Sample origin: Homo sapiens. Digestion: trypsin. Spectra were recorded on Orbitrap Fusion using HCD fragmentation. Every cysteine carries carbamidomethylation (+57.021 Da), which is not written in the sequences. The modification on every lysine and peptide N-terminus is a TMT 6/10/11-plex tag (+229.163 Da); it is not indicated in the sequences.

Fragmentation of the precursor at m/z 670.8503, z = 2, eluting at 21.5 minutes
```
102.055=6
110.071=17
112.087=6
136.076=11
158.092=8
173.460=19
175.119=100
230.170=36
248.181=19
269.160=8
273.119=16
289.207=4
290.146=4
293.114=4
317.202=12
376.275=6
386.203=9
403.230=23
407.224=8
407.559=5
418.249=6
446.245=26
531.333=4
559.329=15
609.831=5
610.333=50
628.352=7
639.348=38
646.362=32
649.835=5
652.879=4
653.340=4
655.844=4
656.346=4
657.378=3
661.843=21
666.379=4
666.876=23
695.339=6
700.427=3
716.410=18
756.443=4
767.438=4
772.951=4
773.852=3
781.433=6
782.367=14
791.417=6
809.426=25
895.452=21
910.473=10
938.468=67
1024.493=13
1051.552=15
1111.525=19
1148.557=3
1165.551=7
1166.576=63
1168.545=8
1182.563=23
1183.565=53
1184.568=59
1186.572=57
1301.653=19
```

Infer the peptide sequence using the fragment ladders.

The precursor is at m/z 670.8503, its charge is 2+, and its neutral mass is 1339.686 Da.

The y series goes from the C-terminus, and its starting value is water plus a proton (19.018):
y1 175.119: +156.101 = R
y2 290.146: +115.027 = D
y3 403.230: +113.084 = L/I
y5 695.339: +292.109 = a gap that may be E + Y (this step gives no order)
y6 782.367: +87.028 = S
y7 895.452: +113.085 = L/I
y8 1024.493: +129.041 = E
From the last y ion up to MH+: 316.20 = S with the terminal +229.16

b ions, from the N-terminus, starting at a proton (1.007):
b1 317.202: +316.195 = S with the terminal +229.16
b2 446.245: +129.043 = E
b3 559.329: +113.084 = L/I
b4 646.362: +87.033 = S
b5 809.426: +163.064 = Y
b6 938.468: +129.042 = E
b7 1051.552: +113.084 = L/I
b8 1166.576: +115.024 = D
Step from the last b ion to MH+ less water: 156.11 = R

Match = SELSYELDR, mass (calc.) = 1339.682 Da. The steps do not tell L from I, so the letters chosen there are not shown by the ladders.

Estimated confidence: firm
Explained peaks: imm(E) = 102.055, imm(R-NH3) = 112.087, imm(Y) = 136.076, y1-NH3 = 158.092, y1 = 175.119, cleaved tag = 230.170, y2-NH3 = 273.119, a1 = 289.207, y2 = 290.146, internal YE = 293.114, b1 = 317.202, y3-NH3 = 386.203, y3 = 403.230, a2 = 418.249, b2 = 446.245, a3 = 531.333, b3 = 559.329, b4-H2O = 628.352, b4 = 646.362, precursor-H2O++ = 661.843, y5 = 695.339, a5 = 781.433, y6 = 782.367, b5-H2O = 791.417, b5 = 809.426, y7 = 895.452, a6 = 910.473, b6 = 938.468, y8 = 1024.493, b7 = 1051.552, b8-H2O = 1148.557, b8 = 1166.576